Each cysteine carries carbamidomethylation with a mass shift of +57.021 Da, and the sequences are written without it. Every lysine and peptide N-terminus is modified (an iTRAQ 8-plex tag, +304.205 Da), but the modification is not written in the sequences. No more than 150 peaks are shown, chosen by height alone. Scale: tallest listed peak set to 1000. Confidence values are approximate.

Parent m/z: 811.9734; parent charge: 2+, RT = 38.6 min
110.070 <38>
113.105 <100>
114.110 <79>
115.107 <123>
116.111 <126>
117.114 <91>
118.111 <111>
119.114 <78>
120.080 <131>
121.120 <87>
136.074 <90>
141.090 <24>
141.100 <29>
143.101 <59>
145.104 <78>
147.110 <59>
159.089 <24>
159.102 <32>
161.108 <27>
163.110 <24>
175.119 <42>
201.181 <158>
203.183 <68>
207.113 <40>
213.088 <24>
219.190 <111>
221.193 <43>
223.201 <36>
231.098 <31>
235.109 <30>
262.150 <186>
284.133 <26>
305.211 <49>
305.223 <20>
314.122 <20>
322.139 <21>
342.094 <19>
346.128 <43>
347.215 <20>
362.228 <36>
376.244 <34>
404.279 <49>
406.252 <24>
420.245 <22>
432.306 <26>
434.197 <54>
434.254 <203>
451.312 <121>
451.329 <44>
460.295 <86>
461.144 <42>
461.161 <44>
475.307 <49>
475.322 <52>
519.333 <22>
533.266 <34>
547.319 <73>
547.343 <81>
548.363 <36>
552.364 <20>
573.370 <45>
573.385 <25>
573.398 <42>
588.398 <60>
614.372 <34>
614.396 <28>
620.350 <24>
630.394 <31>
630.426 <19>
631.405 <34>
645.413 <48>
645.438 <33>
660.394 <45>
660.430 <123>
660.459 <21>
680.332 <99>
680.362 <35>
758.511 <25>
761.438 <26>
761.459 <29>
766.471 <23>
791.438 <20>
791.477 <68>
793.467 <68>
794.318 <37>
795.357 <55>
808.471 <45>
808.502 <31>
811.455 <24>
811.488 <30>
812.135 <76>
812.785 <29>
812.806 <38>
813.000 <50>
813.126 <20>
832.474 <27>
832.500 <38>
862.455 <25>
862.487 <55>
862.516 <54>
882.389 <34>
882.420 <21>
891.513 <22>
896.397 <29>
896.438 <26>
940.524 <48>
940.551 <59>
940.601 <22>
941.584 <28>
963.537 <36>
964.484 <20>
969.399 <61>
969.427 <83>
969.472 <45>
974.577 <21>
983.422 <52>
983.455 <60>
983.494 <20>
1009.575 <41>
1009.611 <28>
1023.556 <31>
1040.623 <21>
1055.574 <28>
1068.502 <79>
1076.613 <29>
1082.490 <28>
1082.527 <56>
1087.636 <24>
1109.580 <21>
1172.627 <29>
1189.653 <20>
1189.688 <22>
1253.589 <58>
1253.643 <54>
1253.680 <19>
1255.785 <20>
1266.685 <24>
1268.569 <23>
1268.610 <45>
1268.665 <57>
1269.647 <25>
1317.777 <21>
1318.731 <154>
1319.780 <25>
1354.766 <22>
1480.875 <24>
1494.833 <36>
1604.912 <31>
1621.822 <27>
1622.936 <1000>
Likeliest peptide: ELLMAFYK (firm)
Modifications: only the fixed ones
Molecular formula: C63[13C]14H123N15[15N]2O18S
Precursor mass error: -2.5 ppm
Bonds covered: 7 of 7
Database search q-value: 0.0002
Precursor neutral mass: 1621.932 Da
Assignments: 1622.936 [precursor], 434.254 [b1], 116.111 [reporter], 115.107 [reporter], 660.430 [b3], 451.312 [y1], 118.111 [reporter], 113.105 [reporter], 117.114 [reporter], 136.074 [imm(Y)], 121.120 [reporter], 547.343 [b2], 114.110 [reporter], 119.114 [reporter], 791.477 [b4], 862.487 [b5], 305.211 [tag ion], 1009.575 [b6], 963.537 [y5], 614.372 [y2], 761.459 [y3], 1172.627 [b7], 1076.613 [y6], 832.474 [y4], 406.252 [a1], 1189.688 [y7]

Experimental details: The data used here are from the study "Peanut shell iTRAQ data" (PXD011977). Source organism: Arachis hypogaea. Experimental condition: run type: fraction series; material: shell; extract: high-pH reversed-phase peptide fraction; itraq channels: mixed treatment conditions. Proteolytic enzyme: trypsin. Instrument for these spectra: TripleTOF 5600.